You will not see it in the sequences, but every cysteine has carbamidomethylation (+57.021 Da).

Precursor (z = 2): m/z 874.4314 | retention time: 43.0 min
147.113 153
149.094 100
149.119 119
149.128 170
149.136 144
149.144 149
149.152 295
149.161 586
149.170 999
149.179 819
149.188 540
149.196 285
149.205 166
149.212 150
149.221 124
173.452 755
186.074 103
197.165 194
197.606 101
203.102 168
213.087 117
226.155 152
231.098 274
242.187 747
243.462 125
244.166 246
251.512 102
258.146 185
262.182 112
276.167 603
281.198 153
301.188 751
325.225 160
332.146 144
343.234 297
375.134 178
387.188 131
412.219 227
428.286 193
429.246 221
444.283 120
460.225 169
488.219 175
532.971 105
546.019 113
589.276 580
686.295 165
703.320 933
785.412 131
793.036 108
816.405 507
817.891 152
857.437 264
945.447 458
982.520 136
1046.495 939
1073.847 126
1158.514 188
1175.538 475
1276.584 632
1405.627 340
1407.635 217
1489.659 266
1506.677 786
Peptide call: LKTETETEINCQGPK
Est. probability: 99%
Modified residues: only the fixed ones | Backbone bonds with an ion: 14 of 14 | Protein's organism: Fusobacterium nucleatum | Measured neutral mass: 1746.848 Da | Order not shown by the fragments: none
Peak annotations: y9 at 1046.495; y6 at 703.320; y13 at 1506.677; y3 at 301.188; b2 at 242.187; y11 at 1276.584; y5 at 589.276; y7 at 816.405; y10 at 1175.538; y8 at 945.447; y12 at 1405.627; b3 at 343.234; TE internal at 231.098; y13-NH3 at 1489.659; y2 at 244.166; y4-NH3 at 412.219; y4 at 429.246; y10-NH3 at 1158.514; TE-CO internal at 203.102; y6-NH3 at 686.295; b3-H2O at 325.225; y1 at 147.113; y2-H2O at 226.155; y14(2+) at 817.891; TET internal at 332.146; b7-H2O at 785.412; TE-H2O internal at 213.087

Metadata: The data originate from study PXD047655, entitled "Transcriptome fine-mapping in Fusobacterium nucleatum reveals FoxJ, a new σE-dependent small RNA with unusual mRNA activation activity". The sample originates from Fusobacterium nucleatum subsp. nucleatum ATCC 23726. Recorded for this sample: strain: ATCC 23726; material: cells; genome: NZ_CP028109.1. The digesting enzyme was trypsin. Mass spectrometer Orbitrap Fusion, fragmentation HCD.